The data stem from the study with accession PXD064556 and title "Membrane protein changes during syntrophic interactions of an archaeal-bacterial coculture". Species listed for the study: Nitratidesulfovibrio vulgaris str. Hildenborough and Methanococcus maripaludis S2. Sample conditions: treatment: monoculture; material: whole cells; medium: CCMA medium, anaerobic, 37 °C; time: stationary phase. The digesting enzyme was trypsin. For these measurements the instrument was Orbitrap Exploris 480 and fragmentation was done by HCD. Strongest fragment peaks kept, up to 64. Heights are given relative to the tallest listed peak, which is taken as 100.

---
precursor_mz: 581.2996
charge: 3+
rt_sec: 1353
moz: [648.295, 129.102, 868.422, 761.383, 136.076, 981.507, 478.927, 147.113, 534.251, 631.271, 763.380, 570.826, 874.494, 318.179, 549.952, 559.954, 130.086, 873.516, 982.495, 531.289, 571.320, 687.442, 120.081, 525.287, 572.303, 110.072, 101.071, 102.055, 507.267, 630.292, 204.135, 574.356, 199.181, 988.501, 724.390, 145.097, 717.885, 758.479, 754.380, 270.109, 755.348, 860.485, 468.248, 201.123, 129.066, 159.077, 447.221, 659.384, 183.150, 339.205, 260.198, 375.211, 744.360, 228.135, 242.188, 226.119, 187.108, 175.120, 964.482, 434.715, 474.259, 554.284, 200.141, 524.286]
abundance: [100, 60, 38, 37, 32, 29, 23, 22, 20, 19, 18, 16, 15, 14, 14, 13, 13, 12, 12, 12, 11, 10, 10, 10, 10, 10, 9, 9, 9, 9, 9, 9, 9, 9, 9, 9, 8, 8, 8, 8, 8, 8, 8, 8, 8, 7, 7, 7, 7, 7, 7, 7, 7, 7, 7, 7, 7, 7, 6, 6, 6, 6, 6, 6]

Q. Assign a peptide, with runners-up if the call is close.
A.
1. IKEGYYNLINSENGK: confident, 99%

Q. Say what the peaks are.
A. 102.055: imm. E | 129.102: y1-H2O | 130.086: y1-NH3 | 136.076: imm. Y | 147.113: y1 | 187.108: y2-NH3 | 200.141: internal NL-CO | 204.135: y2 | 228.135: internal NL | 242.188: b2 | 318.179: y3 | 434.715: b7^2 | 447.221: y4 | 534.251: y5 | 630.292: y6-H2O | 631.271: y6-NH3 | 648.295: y6 | 744.360: y7-NH3 | 754.380: b6 | 761.383: y7 | 868.422: b7 | 964.482: b8-NH3 | 981.507: b8 | 988.501: y9

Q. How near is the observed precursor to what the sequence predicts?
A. Computed m/z 581.2967, giving +5.0 ppm error.

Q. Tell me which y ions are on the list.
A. y1, y2, y3, y4, y5, y6, y7 and y9.

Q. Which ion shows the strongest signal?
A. It is y6 at m/z 648.295: the last 6 residues (NSENGK), charge 1+.